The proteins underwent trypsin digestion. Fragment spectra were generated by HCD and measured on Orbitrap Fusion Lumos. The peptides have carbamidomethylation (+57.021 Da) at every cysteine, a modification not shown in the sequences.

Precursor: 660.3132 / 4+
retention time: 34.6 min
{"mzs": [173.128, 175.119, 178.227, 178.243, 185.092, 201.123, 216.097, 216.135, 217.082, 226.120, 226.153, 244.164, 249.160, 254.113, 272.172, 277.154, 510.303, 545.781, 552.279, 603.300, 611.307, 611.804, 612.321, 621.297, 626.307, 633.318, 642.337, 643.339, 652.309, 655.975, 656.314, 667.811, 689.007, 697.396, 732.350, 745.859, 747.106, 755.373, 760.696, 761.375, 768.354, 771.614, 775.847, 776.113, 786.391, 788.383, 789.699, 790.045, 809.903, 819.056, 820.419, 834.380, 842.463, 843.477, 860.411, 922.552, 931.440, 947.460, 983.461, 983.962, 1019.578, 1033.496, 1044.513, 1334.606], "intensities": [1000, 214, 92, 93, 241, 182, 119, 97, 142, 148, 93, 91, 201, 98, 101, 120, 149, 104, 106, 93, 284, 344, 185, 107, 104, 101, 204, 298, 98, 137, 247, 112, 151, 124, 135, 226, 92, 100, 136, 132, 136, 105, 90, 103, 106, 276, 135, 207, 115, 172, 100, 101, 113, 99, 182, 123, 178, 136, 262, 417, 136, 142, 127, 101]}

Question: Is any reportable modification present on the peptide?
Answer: Yes. What should be reported: acetylation on the N-terminus.

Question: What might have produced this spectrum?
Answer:
#1 (ac)-AASSSQVSEMKGVEDSSKTQTEGPR [99%]

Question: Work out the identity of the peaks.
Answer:
| m/z | ion |
|---|---|
| 175.119 | y1 |
| 185.092 | b2 |
| 254.113 | b3-H2O |
| 272.172 | y2 |
| 545.781 | y10++ |
| 603.300 | y11++ |
| 655.975 | y18+++ |
| 656.314 | y18+++ iso1 |
| 667.811 | y12++ |
| 689.007 | y19+++ |
| 745.859 | y14++ |
| 760.696 | y21+++ |
| 788.383 | y7 |
| 789.699 | b23+++ |
| 809.903 | y15++ |
| 931.440 | y17-NH3++ |
| 983.461 | y18++ |
| 983.962 | y18++ iso1 |
| 1334.606 | y12 |

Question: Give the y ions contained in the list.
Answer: y1, y2, y7, y10, y11, y12, y14, y15, y18, y19 and y21.

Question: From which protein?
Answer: Proline-rich transmembrane protein 2 (Prrt2, E9PUL5), residues 2 to 26.